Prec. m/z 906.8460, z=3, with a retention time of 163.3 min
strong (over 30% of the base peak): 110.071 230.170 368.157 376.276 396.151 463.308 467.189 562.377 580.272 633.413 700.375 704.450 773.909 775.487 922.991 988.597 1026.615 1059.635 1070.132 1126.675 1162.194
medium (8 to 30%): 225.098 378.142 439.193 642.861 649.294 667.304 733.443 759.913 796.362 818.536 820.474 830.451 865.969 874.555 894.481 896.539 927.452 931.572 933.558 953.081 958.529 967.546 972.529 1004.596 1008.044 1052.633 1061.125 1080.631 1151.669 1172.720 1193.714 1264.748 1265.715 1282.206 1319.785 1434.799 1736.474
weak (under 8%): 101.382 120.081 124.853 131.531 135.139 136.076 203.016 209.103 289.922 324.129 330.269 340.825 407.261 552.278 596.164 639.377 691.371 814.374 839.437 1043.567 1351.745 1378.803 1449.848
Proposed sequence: (+42.01)-TDHALSFLK(+229.16)DFLAGGVAAAVSK(+229.16)
Chance of being right: 99%
Mods: acetylation on the N-terminus, a TMT 6/10/11-plex tag on K9 and a TMT 6/10/11-plex tag on K22
Monoisotopic mass: 2717.5158 Da
Error: +0.1 ppm
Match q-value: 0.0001
Measured neutral mass: 2717.516 Da
Residues the ladder does not order: T1-H3
Fragment ions:
y1 376.28
y2 463.31
y3 562.38
y4 633.41
y5 704.45
y6 775.49
y7 874.56
y8 931.57
y9 988.60
y10 1059.64
y11 1172.72
y12 1319.79
y14^2 896.54
y15^2 953.08
y16^2 1026.62
y17^2 1070.13
y18^2 1126.68
y19^2 1162.19
b3 396.15
b4 467.19
b5 580.27
b6 667.30
b7 814.37
b8 927.45
b9^2 642.86
b10^2 700.38
b11^2 773.91
b12^2 830.45
b13^2 865.97
b14^2 894.48
b15^2 922.99
b16^2 972.53
b17^2 1008.04
b18^2 1043.57
y17-H2O^2 1061.13
b3-H2O 378.14
b6-H2O 649.29
b7-H2O 796.36
b10-H2O^2 691.37
a3 368.16
a4 439.19
a5 552.28
internal HA 209.10
internal DHA 324.13
internal FLK(+229.16)D 733.44
imm H 110.07
imm F 120.08
intact tag 230.17

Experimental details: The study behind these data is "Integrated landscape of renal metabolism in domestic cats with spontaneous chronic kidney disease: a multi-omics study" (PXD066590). The sample derives from Felis catus. The sample: material: kidney medulla. Proteins were proteolysed with trypsin. MS instrument: Orbitrap Fusion Lumos.